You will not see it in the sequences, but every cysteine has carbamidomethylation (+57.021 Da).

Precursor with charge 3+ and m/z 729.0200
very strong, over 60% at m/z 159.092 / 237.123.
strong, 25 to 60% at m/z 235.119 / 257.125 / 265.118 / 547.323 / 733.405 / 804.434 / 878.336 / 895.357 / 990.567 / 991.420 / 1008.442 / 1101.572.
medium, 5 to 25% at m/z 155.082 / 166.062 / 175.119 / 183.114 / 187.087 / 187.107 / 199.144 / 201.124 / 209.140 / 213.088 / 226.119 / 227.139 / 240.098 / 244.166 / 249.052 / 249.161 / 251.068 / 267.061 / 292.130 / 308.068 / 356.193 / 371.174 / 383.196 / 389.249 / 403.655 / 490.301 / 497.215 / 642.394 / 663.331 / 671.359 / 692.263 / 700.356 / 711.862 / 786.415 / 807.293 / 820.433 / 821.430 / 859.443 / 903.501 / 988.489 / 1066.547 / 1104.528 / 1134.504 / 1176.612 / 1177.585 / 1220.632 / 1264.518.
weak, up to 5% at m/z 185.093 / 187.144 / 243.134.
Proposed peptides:
  QEQAHDDAIWSVAWGTNKK as its M+1 isotope (confidence 90%)
PTMs: none | Matched intensity: 46% | Protein match: Superkiller complex protein 8 (SKIC8, Q9GZS3) | Residues: 11-29 | Taxon: Homo sapiens | Order taken from the database: Q1-A8, W10-S11, N17-K19
Interpreted peaks: y(3) = 389.249; y(4) = 490.301; y(5) = 547.323; y(6) = 733.405; y(7) = 804.434; y(8) = 903.501; y(10) = 1176.612; b(8) = 895.357; b(9) = 1008.442; y(7)-H2O = 786.415; b(2)-H2O = 240.098; b(6)-NH3 = 692.263; b(7)-NH3 = 807.293; b(7)-H2O++ = 403.655; b(8)-NH3 = 878.336; b(9)-NH3 = 991.420; b(11)-NH3 = 1264.518; internal SV = 187.107; Imm-W = 159.092

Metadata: The analysed material came from Homo sapiens. Sample details: material: colon mucosa biopsy (sigmoid); clinical group: healthy control; method: nanoLC C18, Q Exactive Plus, positive DDA, label-free. Cleavage enzyme: trypsin. Dissociation method: HCD.